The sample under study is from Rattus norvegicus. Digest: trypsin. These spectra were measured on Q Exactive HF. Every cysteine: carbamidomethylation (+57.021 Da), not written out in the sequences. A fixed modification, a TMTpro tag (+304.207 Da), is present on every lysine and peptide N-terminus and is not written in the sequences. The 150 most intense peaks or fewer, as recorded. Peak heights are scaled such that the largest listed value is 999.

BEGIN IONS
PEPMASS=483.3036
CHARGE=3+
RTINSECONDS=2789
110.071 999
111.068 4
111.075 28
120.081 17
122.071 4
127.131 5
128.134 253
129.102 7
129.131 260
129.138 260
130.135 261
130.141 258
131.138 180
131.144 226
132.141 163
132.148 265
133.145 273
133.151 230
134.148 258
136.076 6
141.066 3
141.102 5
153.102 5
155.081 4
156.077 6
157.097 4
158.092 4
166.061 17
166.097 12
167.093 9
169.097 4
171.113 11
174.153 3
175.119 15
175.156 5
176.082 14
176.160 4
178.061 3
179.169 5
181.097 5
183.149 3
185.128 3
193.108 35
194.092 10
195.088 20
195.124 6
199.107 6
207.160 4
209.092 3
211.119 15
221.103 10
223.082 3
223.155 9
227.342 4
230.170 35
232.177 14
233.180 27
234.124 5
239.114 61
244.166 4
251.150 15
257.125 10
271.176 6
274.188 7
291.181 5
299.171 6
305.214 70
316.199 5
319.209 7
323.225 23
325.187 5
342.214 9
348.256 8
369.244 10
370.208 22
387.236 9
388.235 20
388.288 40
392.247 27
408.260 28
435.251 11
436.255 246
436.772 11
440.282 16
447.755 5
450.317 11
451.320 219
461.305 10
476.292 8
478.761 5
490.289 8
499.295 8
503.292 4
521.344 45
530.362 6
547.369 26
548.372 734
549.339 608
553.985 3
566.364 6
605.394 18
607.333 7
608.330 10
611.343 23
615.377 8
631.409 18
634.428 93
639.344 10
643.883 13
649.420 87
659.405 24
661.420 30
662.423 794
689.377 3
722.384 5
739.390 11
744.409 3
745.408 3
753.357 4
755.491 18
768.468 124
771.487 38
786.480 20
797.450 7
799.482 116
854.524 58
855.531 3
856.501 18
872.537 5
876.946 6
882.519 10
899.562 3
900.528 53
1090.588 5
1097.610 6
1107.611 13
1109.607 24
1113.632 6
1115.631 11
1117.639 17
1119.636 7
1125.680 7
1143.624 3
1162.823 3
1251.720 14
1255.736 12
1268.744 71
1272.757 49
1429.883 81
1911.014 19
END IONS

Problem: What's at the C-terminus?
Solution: Residue: lysine (K).

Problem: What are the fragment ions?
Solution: [(451.320, "y1 +K"), (548.372, "y2 +P"), (649.420, "y3 +T"), (786.480, "y4 +H"), (899.562, "y5 +I"), (436.255, "b1 +M"), (549.339, "b2 +L"), (662.423, "b3 +I"), (799.482, "b4 +H"), (900.528, "b5 +T"), (499.295, "b6^2 +P"), (530.362, "y2-18"), (631.409, "y3-18"), (768.468, "y4-18"), (882.519, "b5-18"), (490.289, "b6-18^2"), (408.260, "a1"), (521.344, "a2"), (634.428, "a3"), (771.487, "a4"), (872.537, "a5"), (171.113, "internal TP-28"), (181.097, "internal TP-18"), (199.107, "internal TP"), (211.119, "internal HT-28"), (221.103, "internal HT-18"), (223.155, "internal IH-28"), (239.114, "internal HT"), (251.150, "internal IH"), (110.071, "imm(H)"), (305.214, "tag ion"), (127.131, "reporter"), (128.134, "reporter"), (129.131, "reporter"), (129.138, "reporter"), (130.135, "reporter"), (130.141, "reporter"), (131.138, "reporter"), (131.144, "reporter"), (132.141, "reporter"), (132.148, "reporter"), (133.145, "reporter"), (133.151, "reporter"), (134.148, "reporter"), (111.075, "imm(H) 13C")]

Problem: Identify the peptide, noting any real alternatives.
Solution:
1. MLIHTPK [99%]

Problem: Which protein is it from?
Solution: ATP synthase F(0) complex subunit a (Mt-atp6, P05504), residues 58 to 64; the same sequence is also encoded elsewhere (other genes: 3).